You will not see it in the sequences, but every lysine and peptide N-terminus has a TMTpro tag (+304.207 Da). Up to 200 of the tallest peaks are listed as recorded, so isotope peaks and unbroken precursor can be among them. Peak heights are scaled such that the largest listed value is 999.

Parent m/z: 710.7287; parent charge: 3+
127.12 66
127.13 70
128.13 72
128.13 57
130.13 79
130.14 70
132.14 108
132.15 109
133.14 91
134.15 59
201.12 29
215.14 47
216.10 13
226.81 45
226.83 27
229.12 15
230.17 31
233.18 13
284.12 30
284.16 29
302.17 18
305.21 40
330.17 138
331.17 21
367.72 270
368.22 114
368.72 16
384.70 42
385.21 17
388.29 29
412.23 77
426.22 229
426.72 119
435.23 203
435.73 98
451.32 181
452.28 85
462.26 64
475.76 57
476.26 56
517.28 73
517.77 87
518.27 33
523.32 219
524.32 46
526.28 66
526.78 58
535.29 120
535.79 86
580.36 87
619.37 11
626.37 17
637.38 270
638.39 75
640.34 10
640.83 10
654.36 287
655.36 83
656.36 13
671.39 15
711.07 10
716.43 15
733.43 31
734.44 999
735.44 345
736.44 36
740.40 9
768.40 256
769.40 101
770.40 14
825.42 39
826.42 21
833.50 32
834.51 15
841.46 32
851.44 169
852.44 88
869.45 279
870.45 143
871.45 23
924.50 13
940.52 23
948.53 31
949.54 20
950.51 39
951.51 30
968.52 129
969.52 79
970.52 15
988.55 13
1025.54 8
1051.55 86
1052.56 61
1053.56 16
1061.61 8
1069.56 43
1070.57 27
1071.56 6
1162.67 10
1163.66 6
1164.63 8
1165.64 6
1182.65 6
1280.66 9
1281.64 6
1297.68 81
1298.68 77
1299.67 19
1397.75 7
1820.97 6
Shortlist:
#1 FAMNTVTLDVPGEK [0.99]
PTMs: only the fixed ones; Formula: C83[13C]14H158N18[15N]4O28S; Calculated monoisotopic mass: 2129.1688 Da; Intensity explained: 78%; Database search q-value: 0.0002; From protein: Uncharacterized protein (Bd0498, Q6MQH0); Position in protein: 372-385; Species: Bdellovibrio bacteriovorus; Precursor neutral mass: 2129.164 Da; Order not shown by the fragments: none
Fragment ions:
ion	m/z
y1	451.32
y2	580.36
y3	637.38
y4	734.44
y4++	367.72
y5	833.50
y6	948.53
y7	1061.61
y8	1162.67
b1	452.28
b2	523.32
b3	654.36
b4	768.40
b5	869.45
b6	968.52
b7	1069.56
b8	1182.65
b9	1297.68
y3-H2O	619.37
y4-H2O	716.43
b5-H2O	851.44
b6-H2O	950.51
b7-H2O	1051.55
b8-H2O	1164.63
b9-NH3	1280.66
a3	626.37
a4	740.40
a5	841.46
a6	940.52
internal TV	201.12
internal TL	215.14
internal NT	216.10
internal LD	229.12
internal PGE	284.12
internal TVT-H2O	284.16
internal TVT	302.17
internal TLD	330.17
whole tag	305.21
reporter ion	127.12
reporter ion	127.13
reporter ion	128.13
reporter ion	128.13
reporter ion	130.13
reporter ion	130.14
reporter ion	132.14
reporter ion	132.15
reporter ion	133.14
reporter ion	134.15
internal TLD 13C	331.17
y4++ 13C	368.22
y4++ 13C2	368.72
b2 13C	524.32
y3 13C	638.39
b3 13C	655.36
b3 13C2	656.36
y4 13C	735.44
y4 13C2	736.44
b4 13C	769.40
b4 13C2	770.40
y5 13C	834.51
b5-H2O 13C	852.44
b5 13C	870.45
b5 13C2	871.45
y6 13C	949.54
b6-H2O 13C	951.51
b6 13C	969.52
b6 13C2	970.52
b7-H2O 13C	1052.56
b7-H2O 13C2	1053.56
b7 13C	1070.57
b7 13C2	1071.56
y8 13C	1163.66
b8-H2O 13C	1165.64
b9 13C	1298.68
b9 13C2	1299.67

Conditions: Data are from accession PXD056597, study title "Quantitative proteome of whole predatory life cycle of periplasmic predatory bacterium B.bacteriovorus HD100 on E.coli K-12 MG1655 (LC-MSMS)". Material from Bdellovibrio bacteriovorus HD100 was analysed. Sample details: strain: HD100 and K-12 MG1655; material: cell pellet; genotype: wild type; medium: Ca/HEPES buffer. enzyme=trypsin. Acquisition instrument: Orbitrap Fusion Lumos.